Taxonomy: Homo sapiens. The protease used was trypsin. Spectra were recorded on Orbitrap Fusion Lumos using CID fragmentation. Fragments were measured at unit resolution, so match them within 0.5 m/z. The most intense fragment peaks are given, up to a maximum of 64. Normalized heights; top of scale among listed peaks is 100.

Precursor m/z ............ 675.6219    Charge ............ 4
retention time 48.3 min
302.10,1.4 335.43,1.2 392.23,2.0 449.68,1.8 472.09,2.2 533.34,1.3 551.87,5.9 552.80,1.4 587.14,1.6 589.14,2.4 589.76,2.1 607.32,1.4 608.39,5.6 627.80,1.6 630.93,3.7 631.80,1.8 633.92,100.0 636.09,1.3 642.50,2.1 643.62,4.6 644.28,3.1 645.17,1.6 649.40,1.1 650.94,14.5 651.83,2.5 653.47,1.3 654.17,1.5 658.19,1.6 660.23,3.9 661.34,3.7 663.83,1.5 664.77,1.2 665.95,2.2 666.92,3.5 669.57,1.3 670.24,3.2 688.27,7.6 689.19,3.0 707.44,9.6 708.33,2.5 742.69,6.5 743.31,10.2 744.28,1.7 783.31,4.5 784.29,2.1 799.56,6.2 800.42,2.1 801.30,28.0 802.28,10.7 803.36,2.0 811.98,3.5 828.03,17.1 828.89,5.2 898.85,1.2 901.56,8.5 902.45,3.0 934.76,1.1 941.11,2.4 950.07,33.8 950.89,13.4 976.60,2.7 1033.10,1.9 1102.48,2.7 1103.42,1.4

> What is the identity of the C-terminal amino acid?
R = arginine.

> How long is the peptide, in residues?
21 amino acid residues.

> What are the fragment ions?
[(650.94, "y10^2"), (707.44, "y11^2 +L"), (743.31, "y12^2 +A"), (799.56, "y13^2 +I"), (828.03, "y14^2 +G"), (901.56, "y15^2 +F"), (950.07, "y16^2 +P"), (633.92, "y16^3"), (688.27, "b4"), (1102.48, "b8"), (976.60, "b16^2"), (801.30, "b5 or y6-H2O"), (689.19, "b4 iso1"), (1103.42, "b8 iso1")]

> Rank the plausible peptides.
[TMT6plex]-DLETLPFGIALPIRDAIYHC[Carbamidomethyl]R
Est. probability: 99%
Close rivals: none found

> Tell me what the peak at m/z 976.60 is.
Ion: b16^2. m/z: 976.60. Corresponds to the first 16 residues (DLETLPFGIALPIRDA), charge 2+.

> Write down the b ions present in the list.
b4, b8 and b16.

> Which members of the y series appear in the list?
y10, y11, y12, y13, y14, y15 and y16.